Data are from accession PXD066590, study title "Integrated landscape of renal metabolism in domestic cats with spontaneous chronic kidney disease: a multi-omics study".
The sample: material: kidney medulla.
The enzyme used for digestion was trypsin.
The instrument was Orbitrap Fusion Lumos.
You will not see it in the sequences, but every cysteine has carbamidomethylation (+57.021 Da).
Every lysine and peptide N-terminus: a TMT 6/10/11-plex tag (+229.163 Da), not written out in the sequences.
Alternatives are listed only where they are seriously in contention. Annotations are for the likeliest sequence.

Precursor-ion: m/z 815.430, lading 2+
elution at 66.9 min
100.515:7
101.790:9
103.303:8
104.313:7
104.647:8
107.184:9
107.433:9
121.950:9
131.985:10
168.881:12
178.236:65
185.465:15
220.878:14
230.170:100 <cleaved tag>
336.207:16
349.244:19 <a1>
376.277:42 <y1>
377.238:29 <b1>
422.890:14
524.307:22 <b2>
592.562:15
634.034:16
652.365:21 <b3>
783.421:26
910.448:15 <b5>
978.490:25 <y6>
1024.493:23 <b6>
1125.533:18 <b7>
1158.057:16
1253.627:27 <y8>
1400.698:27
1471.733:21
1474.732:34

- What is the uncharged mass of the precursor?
  M = (m/z − 1.00728) × 2 = 1628.845 Da.

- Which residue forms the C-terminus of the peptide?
  Lysine (K).

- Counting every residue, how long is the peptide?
  The peptide has 9 residues.

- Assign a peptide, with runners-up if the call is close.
  FFQEENTEK, 99%

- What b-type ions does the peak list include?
  b1, b2, b3, b5, b6 and b7.

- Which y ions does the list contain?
  y1, y6 and y8.

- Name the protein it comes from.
  PCI domain-containing protein (PSMD12, A0ABI8A307), residues 295 to 303.